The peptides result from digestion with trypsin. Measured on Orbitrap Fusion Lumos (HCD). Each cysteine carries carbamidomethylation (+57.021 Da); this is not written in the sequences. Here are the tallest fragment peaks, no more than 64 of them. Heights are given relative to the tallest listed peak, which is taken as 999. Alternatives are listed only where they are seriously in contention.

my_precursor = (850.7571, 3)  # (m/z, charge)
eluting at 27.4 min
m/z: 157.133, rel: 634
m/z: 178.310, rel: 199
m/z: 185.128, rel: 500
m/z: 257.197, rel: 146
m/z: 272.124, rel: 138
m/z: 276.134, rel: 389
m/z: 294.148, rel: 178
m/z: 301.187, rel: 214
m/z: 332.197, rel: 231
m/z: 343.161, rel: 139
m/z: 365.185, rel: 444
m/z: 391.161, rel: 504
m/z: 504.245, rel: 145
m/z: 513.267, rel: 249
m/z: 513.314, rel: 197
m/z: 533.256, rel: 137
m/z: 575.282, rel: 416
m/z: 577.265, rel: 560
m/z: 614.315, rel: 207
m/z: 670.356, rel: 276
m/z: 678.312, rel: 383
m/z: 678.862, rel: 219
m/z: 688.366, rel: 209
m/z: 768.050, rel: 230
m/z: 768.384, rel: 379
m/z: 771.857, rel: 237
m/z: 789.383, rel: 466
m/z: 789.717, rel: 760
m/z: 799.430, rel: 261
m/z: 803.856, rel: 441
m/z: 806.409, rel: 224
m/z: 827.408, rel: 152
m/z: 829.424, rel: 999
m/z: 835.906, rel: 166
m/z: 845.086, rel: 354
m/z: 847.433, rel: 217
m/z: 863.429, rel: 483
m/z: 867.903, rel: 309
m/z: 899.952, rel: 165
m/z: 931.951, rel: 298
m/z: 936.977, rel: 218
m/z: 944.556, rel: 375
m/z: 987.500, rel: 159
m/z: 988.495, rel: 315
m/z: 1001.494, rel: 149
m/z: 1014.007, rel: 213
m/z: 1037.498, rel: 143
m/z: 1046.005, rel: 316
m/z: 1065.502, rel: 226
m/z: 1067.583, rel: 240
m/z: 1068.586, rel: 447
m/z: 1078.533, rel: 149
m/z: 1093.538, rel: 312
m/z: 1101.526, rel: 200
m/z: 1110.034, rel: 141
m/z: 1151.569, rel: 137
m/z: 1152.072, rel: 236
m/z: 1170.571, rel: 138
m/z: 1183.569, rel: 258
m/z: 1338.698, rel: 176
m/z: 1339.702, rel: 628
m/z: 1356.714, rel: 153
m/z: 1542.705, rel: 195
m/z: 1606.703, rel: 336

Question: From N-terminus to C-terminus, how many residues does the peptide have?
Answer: Residue count: 22.

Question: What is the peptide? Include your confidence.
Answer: ALFQDIKKPAEDEW(+15.99)GKTPDAM(+15.99)K
Confidence: fairly confident

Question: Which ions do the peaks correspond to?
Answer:
157.133  a2
185.128  b2
257.197  KK internal
276.134  FQ internal
294.148  y2
301.187  y3-64
332.197  b3
365.185  y3
391.161  FQD internal
504.245  LFQD internal
513.267  y5-64
533.256  y9^2
575.282  b5
577.265  y5
614.315  y6-64
670.356  b6-18
678.312  y6
678.862  b12^2
688.366  b6
771.857  y14-64^2
789.383  y7-17
799.430  b7-17
803.856  y14^2
806.409  y7
829.424  precursor-64^3
835.906  b14-17^2
845.086  precursor-17^3
863.429  y8
867.903  y15^2
899.952  y16-64^2
931.951  y16^2
936.977  b16^2
944.556  b8
987.500  b17^2
988.495  y17^2
1014.007  y18-64^2
1037.498  y18-17^2
1046.005  y18^2
1065.502  y9
1093.538  b19^2
1101.526  y19-17^2
1110.034  y19^2
1151.569  y20-64^2
1152.072  y20-64^2+i
1183.569  y20^2
1338.698  b12-18
1356.714  b12
1542.705  y14-64
1606.703  y14